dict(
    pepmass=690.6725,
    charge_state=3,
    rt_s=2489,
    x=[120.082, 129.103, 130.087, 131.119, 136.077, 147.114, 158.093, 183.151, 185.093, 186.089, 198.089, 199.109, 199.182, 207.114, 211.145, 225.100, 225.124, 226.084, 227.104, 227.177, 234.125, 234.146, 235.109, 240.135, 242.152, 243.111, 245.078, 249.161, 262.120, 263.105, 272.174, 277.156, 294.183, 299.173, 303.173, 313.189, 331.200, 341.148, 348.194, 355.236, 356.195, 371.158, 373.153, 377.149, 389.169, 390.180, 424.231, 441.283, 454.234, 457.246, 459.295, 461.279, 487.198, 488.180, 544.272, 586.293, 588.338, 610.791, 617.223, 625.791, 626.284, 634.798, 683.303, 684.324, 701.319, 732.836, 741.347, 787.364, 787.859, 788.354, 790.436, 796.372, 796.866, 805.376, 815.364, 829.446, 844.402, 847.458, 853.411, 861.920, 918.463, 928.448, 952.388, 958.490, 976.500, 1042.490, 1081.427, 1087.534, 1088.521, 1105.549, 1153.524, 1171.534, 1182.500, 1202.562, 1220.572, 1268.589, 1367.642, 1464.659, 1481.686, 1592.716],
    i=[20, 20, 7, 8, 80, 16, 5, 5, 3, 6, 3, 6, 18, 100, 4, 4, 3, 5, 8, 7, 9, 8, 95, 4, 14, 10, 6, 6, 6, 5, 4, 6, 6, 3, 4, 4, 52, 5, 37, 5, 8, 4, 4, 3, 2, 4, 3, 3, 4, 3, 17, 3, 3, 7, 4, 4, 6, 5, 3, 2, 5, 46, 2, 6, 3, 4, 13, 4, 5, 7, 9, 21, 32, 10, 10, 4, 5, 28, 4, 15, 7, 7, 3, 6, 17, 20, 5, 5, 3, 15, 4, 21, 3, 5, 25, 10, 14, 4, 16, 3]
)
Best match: AYLLQNFN[Deamidated]EEGTTEKPSK (0.99)
Modified residues: deamidation on N8; Calculated monoisotopic mass: 2068.9953 Da; Precursor mass error: +0.2 ppm; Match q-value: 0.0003; Neutral mass: 2068.996 Da
What each peak is:
m/z 147.114: y1
m/z 234.146: y2
m/z 331.200: y3
m/z 459.295: y4
m/z 588.338: y5
m/z 790.436: y7
m/z 847.458: y8
m/z 424.231: y8^2+
m/z 976.500: y9
m/z 1105.549: y10
m/z 1220.572: y11
m/z 610.791: y11^2+
m/z 1367.642: y12
m/z 684.324: y12^2+
m/z 1481.686: y13
m/z 741.347: y13^2+
m/z 805.376: y14^2+
m/z 861.920: y15^2+
m/z 918.463: y16^2+
m/z 235.109: b2
m/z 348.194: b3
m/z 461.279: b4
m/z 129.103: y1-H2O
m/z 130.087: y1-NH3
m/z 313.189: y3-H2O
m/z 441.283: y4-H2O
m/z 829.446: y8-H2O
m/z 958.490: y9-H2O
m/z 1087.534: y10-H2O
m/z 1088.521: y10-NH3
m/z 544.272: y10-H2O^2+
m/z 1202.562: y11-H2O
m/z 732.836: y13-NH3^2+
m/z 1592.716: y14-NH3
m/z 796.372: y14-H2O^2+
m/z 796.866: y14-NH3^2+
m/z 853.411: y15-NH3^2+
m/z 207.114: a2
m/z 185.093: int PS
m/z 199.182: int LL-CO
m/z 227.177: int LL
m/z 234.125: int NF-CO
m/z 242.152: int LQ
m/z 243.111: int QN
m/z 245.078: int N[Deamidated]E
m/z 249.161: int YL-CO
m/z 262.120: int NF
m/z 263.105: int FN[Deamidated]
m/z 277.156: int YL
m/z 355.236: int LLQ
m/z 356.195: int LQN
m/z 377.149: int NFN[Deamidated]
m/z 389.169: int EGTT
m/z 390.180: int QNF
m/z 120.082: Imm-F
m/z 136.077: Imm-Y

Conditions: Protease: trypsin. Instrument used: Orbitrap Exploris 480. Fragmentation used: HCD.